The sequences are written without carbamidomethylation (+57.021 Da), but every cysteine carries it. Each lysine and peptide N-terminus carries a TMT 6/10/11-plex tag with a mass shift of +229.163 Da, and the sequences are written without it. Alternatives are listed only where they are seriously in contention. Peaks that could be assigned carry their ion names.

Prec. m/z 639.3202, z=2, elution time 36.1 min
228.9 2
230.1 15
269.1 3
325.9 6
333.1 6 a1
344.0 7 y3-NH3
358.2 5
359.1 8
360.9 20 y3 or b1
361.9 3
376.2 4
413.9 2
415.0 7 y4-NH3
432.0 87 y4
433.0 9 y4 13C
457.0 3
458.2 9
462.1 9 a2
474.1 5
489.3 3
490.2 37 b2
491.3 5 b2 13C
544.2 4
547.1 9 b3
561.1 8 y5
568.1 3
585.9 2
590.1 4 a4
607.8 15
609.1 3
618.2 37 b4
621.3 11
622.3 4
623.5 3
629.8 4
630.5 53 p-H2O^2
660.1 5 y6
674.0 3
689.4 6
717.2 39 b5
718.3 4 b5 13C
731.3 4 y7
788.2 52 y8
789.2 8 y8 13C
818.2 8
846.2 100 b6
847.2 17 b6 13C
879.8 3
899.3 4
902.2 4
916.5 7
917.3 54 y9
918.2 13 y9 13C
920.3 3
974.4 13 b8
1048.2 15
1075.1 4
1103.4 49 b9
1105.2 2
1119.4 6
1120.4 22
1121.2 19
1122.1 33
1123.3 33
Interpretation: MEGAVEAGER (0.99)
Chemical formula: C49[13C]4H89N14[15N]O19S
Calculated mass: 1276.6284 Da
Precursor mass error: -2.0 ppm
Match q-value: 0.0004
Order taken from the database: A7-G8

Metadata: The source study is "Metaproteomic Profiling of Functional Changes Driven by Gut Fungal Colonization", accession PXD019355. Organism of origin: Mus musculus. Digest: trypsin. Mass spectrometer: Orbitrap Fusion Lumos. Fragmentation method: CID. Expect fragment mass errors of up to 0.5 m/z.